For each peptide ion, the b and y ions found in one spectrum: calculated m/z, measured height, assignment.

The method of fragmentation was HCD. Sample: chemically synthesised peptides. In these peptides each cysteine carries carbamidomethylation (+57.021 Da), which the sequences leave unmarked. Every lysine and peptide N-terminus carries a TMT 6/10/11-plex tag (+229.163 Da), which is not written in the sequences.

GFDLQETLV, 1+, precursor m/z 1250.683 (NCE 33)
287.192 / 7 [b(1)]
434.260 / 10 [b(2)]
549.287 / 100 [b(3)]
662.371 / 34 [b(4)]
790.430 / 45 [b(5)]
919.472 / 48 [b(6)]
1020.520 / 36 [b(7)]
1133.604 / 16 [b(8)]

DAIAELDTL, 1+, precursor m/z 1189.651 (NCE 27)
345.197 / 20 [b(1)]
416.234 / 24 [b(2)]
529.318 / 64 [b(3)]
600.355 / 47 [b(4)]
729.398 / 80 [b(5)]
842.482 / 58 [b(6)]
845.461 / 2 [y(8)]
957.509 / 100 [b(7)]
1058.557 / 33 [b(8)]

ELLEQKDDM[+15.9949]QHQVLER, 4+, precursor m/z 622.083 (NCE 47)
175.119 / 85 [y(1)]
304.162 / 15 [y(2)]
359.213 / 78 [b(1)]
391.219 / 12 [y(6) 2+]
417.246 / 33 [y(3)]
472.297 / 100 [b(2)]
516.314 / 59 [y(4)]
585.381 / 59 [b(3)]
600.374 / 11 [b(6) 2+]
644.373 / 65 [y(5)]
657.887 / 26 [b(7) 2+]
714.424 / 43 [b(4)]
715.401 / 91 [b(8) 2+]
781.432 / 28 [y(6)]
788.918 / 2 [b(9) 2+]
842.482 / 14 [b(5)]
852.948 / 1 [b(10) 2+]
909.490 / 5 [y(7)]
1429.794 / 1 [b(8)]

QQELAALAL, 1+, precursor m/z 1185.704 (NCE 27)
358.229 / 10 [b(1)]
458.297 / 1 [y(5)]
486.287 / 11 [b(2)]
615.330 / 28 [b(3)]
700.424 / 4 [y(7)]
728.414 / 39 [b(4)]
799.451 / 61 [b(5)]
870.488 / 85 [b(6)]
983.572 / 100 [b(7)]
1054.609 / 68 [b(8)]

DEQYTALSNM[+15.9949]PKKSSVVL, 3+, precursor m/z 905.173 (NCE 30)
231.170 / 13 [y(2)]
345.197 / 79 [b(1)]
474.240 / 60 [b(2)]
602.298 / 53 [b(3)]
658.439 / 100 [y(8) 2+]
731.957 / 13 [y(9) 2+]
765.362 / 34 [b(4)]
788.978 / 11 [y(10) 2+]
832.495 / 28 [y(11) 2+]
866.409 / 36 [b(5)]
889.036 / 15 [y(12) 2+]
924.555 / 15 [y(13) 2+]
926.979 / 9 [b(12) 2+]
937.446 / 72 [b(6)]
975.079 / 11 [y(14) 2+]
1050.531 / 45 [b(7)]
1056.611 / 6 [y(15) 2+]
1120.640 / 15 [y(16) 2+]
1137.562 / 15 [b(8)]
1185.161 / 9 [y(17) 2+]
1251.605 / 19 [b(9)]
1315.871 / 32 [y(8)]

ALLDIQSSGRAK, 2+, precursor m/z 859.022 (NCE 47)
301.207 / 100 [b(1)]
376.276 / 21 [y(1)]
414.291 / 45 [b(2)]
447.313 / 19 [y(2)]
527.375 / 13 [b(3)]
538.325 / 2 [y(8) 2+]
603.414 / 2 [y(3)]
642.402 / 67 [b(4)]
660.435 / 4 [y(4)]
747.467 / 4 [y(5)]
755.486 / 7 [b(5)]
834.500 / 5 [y(6)]
883.545 / 4 [b(6)]
962.558 / 4 [y(7)]
1075.642 / 20 [y(8)]
1114.631 / 2 [b(9)]
1190.669 / 5 [y(9)]
1303.753 / 2 [y(10)]

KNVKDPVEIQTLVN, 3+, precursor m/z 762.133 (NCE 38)
133.061 / 19 [y(1)]
232.129 / 12 [y(2)]
294.218 / 2 [b(1) 2+]
351.239 / 1 [b(2) 2+]
400.773 / 1 [b(3) 2+]
579.402 / 7 [b(4) 2+]
587.428 / 4 [b(1)]
636.916 / 100 [b(5) 2+]
685.442 / 3 [b(6) 2+]
701.471 / 2 [b(2)]
734.976 / 13 [b(7) 2+]
799.498 / 48 [b(8) 2+]
856.040 / 20 [b(9) 2+]
920.069 / 17 [b(10) 2+]
970.593 / 6 [b(11) 2+]
1272.824 / 3 [b(5)]

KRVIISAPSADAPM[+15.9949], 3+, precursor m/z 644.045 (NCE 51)
166.053 / 66 [y(1)]
263.106 / 100 [y(2)]
334.143 / 2 [y(3)]
372.268 / 9 [b(2) 2+]
421.802 / 3 [b(3) 2+]
478.344 / 6 [b(4) 2+]
534.887 / 4 [b(5) 2+]
578.403 / 10 [b(6) 2+]
587.428 / 3 [b(1)]
613.921 / 4 [b(7) 2+]
662.447 / 2 [b(8) 2+]
705.964 / 1 [b(9) 2+]
798.995 / 1 [b(11) 2+]

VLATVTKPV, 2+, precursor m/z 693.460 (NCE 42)
215.139 / 15 [y(2)]
329.239 / 100 [b(1)]
442.323 / 62 [b(2)]
513.360 / 52 [b(3)]
572.397 / 44 [y(3)]
586.394 / 35 [b(7) 2+]
614.407 / 53 [b(4)]
673.445 / 20 [y(4)]
713.476 / 28 [b(5)]
772.513 / 10 [y(5)]
814.524 / 22 [b(6)]
873.561 / 9 [y(6)]
944.598 / 10 [y(7)]
1057.682 / 7 [y(8)]

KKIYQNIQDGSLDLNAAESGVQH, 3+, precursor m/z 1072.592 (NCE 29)
156.077 / 61 [y(1)]
284.135 / 21 [y(2)]
383.204 / 5 [y(3)]
440.225 / 17 [y(4)]
527.257 / 24 [y(5)]
529.389 / 6 [b(3) 2+]
587.428 / 4 [b(1)]
610.920 / 8 [b(4) 2+]
656.300 / 11 [y(6)]
674.950 / 9 [b(5) 2+]
727.337 / 11 [y(7)]
731.971 / 14 [b(6) 2+]
788.513 / 27 [b(7) 2+]
798.374 / 7 [y(8)]
852.542 / 20 [b(8) 2+]
910.056 / 100 [b(9) 2+]
912.417 / 9 [y(9)]
982.083 / 11 [b(11) 2+]
1025.501 / 16 [y(10)]
1038.625 / 12 [b(12) 2+]
1096.138 / 52 [b(13) 2+]
1140.528 / 7 [y(11)]
1152.680 / 16 [b(14) 2+]
1209.702 / 20 [b(15) 2+]
1245.220 / 20 [b(16) 2+]
1280.739 / 19 [b(17) 2+]
1315.175 / 4 [y(22) 2+]
1345.260 / 25 [b(18) 2+]
1388.776 / 9 [b(19) 2+]
1397.666 / 19 [y(14)]
1417.287 / 15 [b(20) 2+]
1512.693 / 4 [y(15)]
1530.850 / 26 [b(22) 2+]

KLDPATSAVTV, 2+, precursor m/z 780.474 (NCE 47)
118.086 / 22 [y(1)]
219.134 / 78 [y(2)]
492.318 / 100 [b(5) 2+]
542.842 / 56 [b(6) 2+]
586.358 / 33 [b(7) 2+]
587.428 / 56 [b(1)]
700.512 / 11 [b(2)]
815.539 / 89 [b(3)]